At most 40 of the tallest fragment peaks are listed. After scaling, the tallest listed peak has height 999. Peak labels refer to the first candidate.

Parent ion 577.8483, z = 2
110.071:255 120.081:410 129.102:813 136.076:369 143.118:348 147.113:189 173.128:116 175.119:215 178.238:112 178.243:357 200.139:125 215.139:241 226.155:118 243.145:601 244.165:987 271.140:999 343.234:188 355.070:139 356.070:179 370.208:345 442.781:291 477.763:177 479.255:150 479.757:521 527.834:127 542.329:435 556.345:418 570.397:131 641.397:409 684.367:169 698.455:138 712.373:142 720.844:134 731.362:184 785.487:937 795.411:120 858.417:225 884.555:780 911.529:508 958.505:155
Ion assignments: 147.113 -> y1+, 244.165 -> y2+, 343.234 -> y3+, 570.397 -> y5+, 698.455 -> y6+, 785.487 -> y7+, 884.555 -> y8+, 442.781 -> y8++, 527.834 -> y10++, 271.140 -> b3+, 370.208 -> b4+, 684.367 -> b7+, 911.529 -> b9+, 129.102 -> y1-H2O+, 226.155 -> y2-H2O+, 243.145 -> a3+
Interpretation: [Carbamyl]-GGIVSQVKVPK - 80% / something unlisted - 20%
Precursor neutral mass: 1153.682 Da

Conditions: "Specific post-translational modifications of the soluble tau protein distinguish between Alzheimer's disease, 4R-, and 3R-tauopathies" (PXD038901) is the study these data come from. The origin of the sample is Homo sapiens. Recorded for this sample: material: post mortem brain cortex. The digesting enzyme was trypsin. Fragmentation: HCD; instrument: Orbitrap Fusion Lumos.